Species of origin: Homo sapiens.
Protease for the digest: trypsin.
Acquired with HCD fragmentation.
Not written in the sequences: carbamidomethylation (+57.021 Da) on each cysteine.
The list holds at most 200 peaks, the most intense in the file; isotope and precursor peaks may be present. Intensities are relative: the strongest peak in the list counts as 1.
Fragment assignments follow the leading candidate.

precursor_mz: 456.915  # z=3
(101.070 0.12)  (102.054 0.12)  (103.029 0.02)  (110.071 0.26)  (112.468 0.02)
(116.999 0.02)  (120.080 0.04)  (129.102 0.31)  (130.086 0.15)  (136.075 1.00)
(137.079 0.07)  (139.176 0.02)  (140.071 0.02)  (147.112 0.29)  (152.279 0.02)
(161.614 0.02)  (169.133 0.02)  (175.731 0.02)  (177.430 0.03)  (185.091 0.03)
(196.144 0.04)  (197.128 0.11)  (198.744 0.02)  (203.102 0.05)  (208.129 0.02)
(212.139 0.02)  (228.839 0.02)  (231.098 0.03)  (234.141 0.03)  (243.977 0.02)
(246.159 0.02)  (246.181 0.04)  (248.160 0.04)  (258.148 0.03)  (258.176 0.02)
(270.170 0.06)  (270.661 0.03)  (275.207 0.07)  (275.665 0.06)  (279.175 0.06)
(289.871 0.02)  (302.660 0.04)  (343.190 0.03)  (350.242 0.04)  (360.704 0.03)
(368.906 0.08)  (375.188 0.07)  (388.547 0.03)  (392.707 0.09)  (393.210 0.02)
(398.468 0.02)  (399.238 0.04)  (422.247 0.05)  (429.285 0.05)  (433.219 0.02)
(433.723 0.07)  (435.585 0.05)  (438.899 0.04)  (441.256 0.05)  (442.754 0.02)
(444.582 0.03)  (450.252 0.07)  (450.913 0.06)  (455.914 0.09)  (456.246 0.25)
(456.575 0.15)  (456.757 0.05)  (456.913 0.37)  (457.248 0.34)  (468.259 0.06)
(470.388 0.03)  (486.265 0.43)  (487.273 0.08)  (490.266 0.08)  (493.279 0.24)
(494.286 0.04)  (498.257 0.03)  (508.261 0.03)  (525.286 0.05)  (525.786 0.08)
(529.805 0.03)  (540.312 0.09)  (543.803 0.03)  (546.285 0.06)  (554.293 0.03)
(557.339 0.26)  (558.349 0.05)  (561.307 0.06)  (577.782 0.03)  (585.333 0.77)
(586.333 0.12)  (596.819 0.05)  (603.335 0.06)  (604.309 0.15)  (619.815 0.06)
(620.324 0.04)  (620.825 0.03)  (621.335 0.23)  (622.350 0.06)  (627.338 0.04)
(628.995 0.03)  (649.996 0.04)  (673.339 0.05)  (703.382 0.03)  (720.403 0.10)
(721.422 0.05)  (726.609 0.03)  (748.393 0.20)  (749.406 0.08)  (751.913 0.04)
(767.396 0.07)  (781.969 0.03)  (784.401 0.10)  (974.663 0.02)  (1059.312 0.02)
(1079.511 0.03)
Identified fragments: 147.11 -> y1 +K; 275.21 -> y2 +K; 422.25 -> y3 +M(ox); 493.28 -> y4 +A; 621.34 -> y5 +Q; 784.40 -> y6 +Y; 392.71 -> y6^2; 399.24 -> b3 +ERL; 486.27 -> b4 +S; 585.33 -> b5 +V; 748.39 -> b6 +Y; 129.10 -> y1-H2O; 130.09 -> y1-NH3; 258.18 -> y2-NH3; 604.31 -> y5-NH3; 302.66 -> y5-NH3^2; 360.70 -> y6-CH4SO^2; 433.72 -> y7-NH3^2; 468.26 -> b4-H2O; 102.05 -> a1; 557.34 -> a5; 720.40 -> a6; 435.59 -> p-CH4SO^3; 450.91 -> p-H2O^3; 456.91 -> p^3; 101.07 -> imm(Q); 136.08 -> imm(Y); 137.08 -> imm(Y) iso1; 393.21 -> y6^2 iso1; 457.25 -> p^3 iso1; 494.29 -> y4 iso1; 586.33 -> b5 iso1
Likeliest peptide: ERLSVYQAM(ox)KK
Estimated probability: 0.99
Could also be: -
Modified residues: oxidation on M9; Formula: C59H101N17O18S; Precursor neutral mass: 1367.723 Da